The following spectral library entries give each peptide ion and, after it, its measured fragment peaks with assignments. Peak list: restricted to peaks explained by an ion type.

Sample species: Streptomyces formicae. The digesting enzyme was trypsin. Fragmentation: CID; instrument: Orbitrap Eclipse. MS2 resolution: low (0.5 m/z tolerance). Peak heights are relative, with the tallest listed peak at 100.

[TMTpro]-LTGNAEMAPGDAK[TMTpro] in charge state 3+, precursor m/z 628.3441
396.20   100 y5(2+)
546.81   90 b8(2+)
791.46   62 y5
1092.58   58 b8
511.26   35 b7(2+)
451.35   32 y1
1093.51   22 b8 isotope
792.42   17 y5 isotope
522.37   15 y2
716.85   15 b12(2+)
431.77   14 y6(2+)
637.43   11 y3
445.69   10 b6(2+)
890.42   9 b6
1021.51   7 b7
694.43   6 y4
595.37   5 b9(2+)
773.44   4 y5-H2O
497.29   4 y7(2+)
619.35   3 y3-H2O
452.34   3 y1 isotope
891.40   2 b6 isotope
1022.50   2 b7 isotope
Assignment confidence: near certain, 99%

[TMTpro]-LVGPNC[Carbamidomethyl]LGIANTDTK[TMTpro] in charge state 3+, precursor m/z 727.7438
614.85   100 b9(2+)
650.35   82 b10(2+)
558.36   80 b8(2+)
757.98   69 b12(2+)
882.52   44 y5
552.38   44 y2
451.30   43 y1
667.45   38 y3
865.91   37 b14(2+)
864.47   31 y5-H2O
1228.71   29 b9
953.51   27 y6
707.35   27 b11(2+)
1058.56   25 b7
768.43   24 y4
1115.69   23 b8
935.55   21 y6-H2O
529.88   16 b7(2+)
1299.74   16 b10
517.39   16 b2
806.68   14 b13-H2O(2+)
750.41   13 y4-H2O
954.58   12 y6 isotope
883.35   12 y5 isotope
1229.69   11 b9 isotope
562.32   10 y8(2+)
1123.66   10 y8
1116.61   8 b8 isotope
649.44   8 y3-H2O
418.26   8 b1
433.40   7 y1-H2O
Assignment confidence: near certain, 99%

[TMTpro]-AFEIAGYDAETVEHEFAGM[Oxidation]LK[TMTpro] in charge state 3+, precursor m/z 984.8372
1058.57   100 y16(2+)
1252.63   76 y8
1057.75   73 b16(2+)
451.35   52 y1
768.41   51 y4
839.49   43 y5
836.53   36 b5
1171.59   35 b8
765.43   33 b4
1093.02   29 b17(2+)
769.42   26 y4 isotope
1115.61   25 y7
564.40   24 y2
652.37   24 b3
1700.83   23 b13
Assignment confidence: near certain, 99%

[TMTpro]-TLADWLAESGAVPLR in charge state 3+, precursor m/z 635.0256
385.26   100 y3
759.87   59 b12(2+)
710.37   47 b11(2+)
386.30   31 y3 isotope
612.44   27 y6
484.37   27 y4
603.32   22 b8(2+)
538.74   18 b7(2+)
562.32   15 a3
590.27   15 b3
555.39   14 y5
699.46   13 y7
485.33   11 y4 isotope
613.33   11 y6 isotope
1004.57   9 b6
891.50   9 b5
1005.56   7 b6 isotope
899.51   7 y9
Assignment confidence: near certain, 99%

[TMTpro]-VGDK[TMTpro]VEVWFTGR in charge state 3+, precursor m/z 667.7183
713.39   100 y9(2+)
576.34   67 b3
618.99   37 b6(2+)
799.43   23 y11(2+)
885.60   15 b10(2+)
404.27   13 b1
761.44   12 b8(2+)
765.42   12 y6
577.31   11 b3 isotope
914.01   11 b11(2+)
770.96   9 y10(2+)
461.23   6 b2
554.36   5 b5(2+)
Assignment confidence: near certain, 99%

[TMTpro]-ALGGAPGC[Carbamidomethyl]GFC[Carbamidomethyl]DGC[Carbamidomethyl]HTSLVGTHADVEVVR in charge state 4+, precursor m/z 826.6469
674.42   100 b5
877.35   47 y24(3+)
675.38   26 b5 isotope
1056.48   18 y19(2+)
603.40   15 b4
1158.49   14 y21(2+)
787.47   13 y7
646.43   13 a5
716.40   12 y6
918.94   11 y17(2+)
1082.60   10 y10
1181.61   9 y11
1129.98   7 y20(2+)
1111.52   6 b19(2+)
1315.54   6 y24(2+)
1182.49   5 y11 isotope
376.27   5 b1
1467.65   5 b12
1468.62   5 b12 isotope
970.54   5 b8-H2O
788.43   5 y7 isotope
Assignment confidence: near certain, 99%